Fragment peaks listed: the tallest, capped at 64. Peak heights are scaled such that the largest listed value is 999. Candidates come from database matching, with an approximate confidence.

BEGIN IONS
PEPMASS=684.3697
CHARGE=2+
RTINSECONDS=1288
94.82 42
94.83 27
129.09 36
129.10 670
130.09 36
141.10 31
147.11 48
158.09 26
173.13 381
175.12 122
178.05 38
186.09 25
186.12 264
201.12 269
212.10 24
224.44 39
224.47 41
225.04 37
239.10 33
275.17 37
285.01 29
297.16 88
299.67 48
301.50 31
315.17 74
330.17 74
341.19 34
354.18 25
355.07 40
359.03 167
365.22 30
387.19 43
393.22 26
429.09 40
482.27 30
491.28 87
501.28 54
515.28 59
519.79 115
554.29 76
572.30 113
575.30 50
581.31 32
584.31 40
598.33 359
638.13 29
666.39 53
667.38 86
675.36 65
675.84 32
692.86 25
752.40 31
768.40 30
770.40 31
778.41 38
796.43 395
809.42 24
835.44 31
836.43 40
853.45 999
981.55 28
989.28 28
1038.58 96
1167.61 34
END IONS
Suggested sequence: SLEGKGPTPPASAR
ID confidence: 99%
Chemical formula: C58H98N18O20
Explained intensity: 69%
Bonds covered: 8 of 13
Precursor neutral mass: 1366.725 Da
Fragment assignments: 158.09 y1-NH3, 173.13 a2, 175.12 y1, 186.12 internal GK, 201.12 b2, 297.16 internal EGK-H2O, 315.17 internal EGK, 330.17 b3, 341.19 y7-H2O++, 387.19 b4, 393.22 internal PTPP, 482.27 y10-H2O++, 491.28 y10++, 501.28 y5, 515.28 b5, 519.79 y11++, 554.29 b6-H2O, 572.30 b6, 575.30 y12-H2O++, 581.31 y6-NH3, 584.31 y12++, 598.33 y6, 675.36 parent-H2O++, 752.40 b8-H2O, 770.40 b8, 778.41 y8-H2O, 796.43 y8, 835.44 y9-H2O, 836.43 y9-NH3, 853.45 y9, 981.55 y10, 1038.58 y11, 1167.61 y12

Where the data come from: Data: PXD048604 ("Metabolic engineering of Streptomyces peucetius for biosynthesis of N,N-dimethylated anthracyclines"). Organism(s): Streptomyces peucetius subsp. caesius. Cleaved with trypsin. Acquired on Q Exactive HF with HCD.